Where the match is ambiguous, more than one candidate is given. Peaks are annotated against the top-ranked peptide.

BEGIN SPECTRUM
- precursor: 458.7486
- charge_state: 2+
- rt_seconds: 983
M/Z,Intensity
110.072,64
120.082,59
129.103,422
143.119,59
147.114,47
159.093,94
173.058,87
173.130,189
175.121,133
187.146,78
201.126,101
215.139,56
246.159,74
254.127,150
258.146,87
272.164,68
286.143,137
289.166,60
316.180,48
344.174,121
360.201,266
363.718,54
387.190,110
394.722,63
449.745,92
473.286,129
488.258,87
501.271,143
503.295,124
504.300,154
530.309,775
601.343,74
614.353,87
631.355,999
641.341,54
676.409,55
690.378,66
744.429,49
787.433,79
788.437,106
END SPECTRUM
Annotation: 175.121 -> y1 +R | 289.166 -> y2 +N | 360.201 -> y3 +A | 473.286 -> y4 +I | 530.309 -> y5 +G | 631.355 -> y6 +T | 316.180 -> y6(2+) | 744.429 -> y7 +L | 173.058 -> b2 +DG | 286.143 -> b3 +L | 387.190 -> b4 +T | 363.718 -> y7-H2O(2+) | 258.146 -> a3 | 449.745 -> parent-H2O(2+) | 187.146 -> int. LT-CO | 215.139 -> int. LT | 272.164 -> int. GLT
Sequence: DGLTGIANR (prob. 99%)
Formula: C37H65N13O14; Calculated monoisotopic mass: 915.4774 Da; Explained intensity: 57%; Source protein: diguanylate cyclase (C3Y92_06670, A0A4P6HKB4); Location: 140-148; Observed mass: 915.483 Da; Order not shown by the fragments: D1-G2

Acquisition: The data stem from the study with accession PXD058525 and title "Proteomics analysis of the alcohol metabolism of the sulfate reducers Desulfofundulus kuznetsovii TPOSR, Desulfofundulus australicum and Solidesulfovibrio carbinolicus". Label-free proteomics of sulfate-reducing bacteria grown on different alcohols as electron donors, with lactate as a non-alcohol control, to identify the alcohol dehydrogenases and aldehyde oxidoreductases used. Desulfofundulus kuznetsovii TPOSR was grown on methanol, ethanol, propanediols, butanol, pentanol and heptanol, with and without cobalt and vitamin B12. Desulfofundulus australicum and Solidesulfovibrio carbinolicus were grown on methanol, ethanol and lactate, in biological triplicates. Experimental condition: material: cells; genotype: wild type; treatment: electron donor: ethanol; dose: 20 mM; medium: sulfate basal medium with cobalt and vitamin B12; time: mid-exponential phase. Digest: trypsin. Fragmentation by HCD; spectra measured on Orbitrap Exploris 480.